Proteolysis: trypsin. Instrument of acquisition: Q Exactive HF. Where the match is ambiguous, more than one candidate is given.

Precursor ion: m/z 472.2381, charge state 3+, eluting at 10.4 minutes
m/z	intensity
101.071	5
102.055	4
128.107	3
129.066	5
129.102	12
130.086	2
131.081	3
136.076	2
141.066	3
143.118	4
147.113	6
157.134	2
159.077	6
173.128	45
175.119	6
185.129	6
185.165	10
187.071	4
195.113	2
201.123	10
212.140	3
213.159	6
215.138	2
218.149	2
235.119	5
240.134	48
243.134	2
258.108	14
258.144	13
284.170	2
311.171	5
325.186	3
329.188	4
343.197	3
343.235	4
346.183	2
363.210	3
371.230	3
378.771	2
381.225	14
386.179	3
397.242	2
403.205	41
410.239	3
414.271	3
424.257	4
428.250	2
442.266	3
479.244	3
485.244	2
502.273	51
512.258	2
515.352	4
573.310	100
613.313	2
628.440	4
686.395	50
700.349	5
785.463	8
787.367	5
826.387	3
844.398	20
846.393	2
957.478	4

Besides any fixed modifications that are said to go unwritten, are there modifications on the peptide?
None.

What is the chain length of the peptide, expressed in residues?
Residue count: 14.

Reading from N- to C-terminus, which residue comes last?
Lysine (K).

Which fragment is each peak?
| m/z | ion |
|---|---|
| 147.113 | y1 +K |
| 284.170 | y2 +H |
| 381.225 | y3 +P |
| 512.258 | y4 +M |
| 613.313 | y5 +T |
| 700.349 | y6 +S |
| 787.367 | y7 +S |
| 844.398 | y8 +G |
| 957.478 | y9 +I |
| 479.244 | y9++ |
| 201.123 | b2 +TV |
| 329.188 | b4 +AG |
| 129.102 | y1-H2O |
| 130.086 | y1-NH3 |
| 826.387 | y8-H2O |
| 311.171 | b4-H2O |
| 173.128 | a2 |
| 240.134 | int(IGS-H2O) |
| 258.108 | int(AGE) |
| 258.144 | int(IGS) |
| 102.055 | imm(E) |

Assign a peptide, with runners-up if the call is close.
TVAGEIGSSTMPHK
Confidence in the match: 0.98

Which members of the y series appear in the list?
y1, y2, y3, y4, y5, y6, y7, y8 and y9.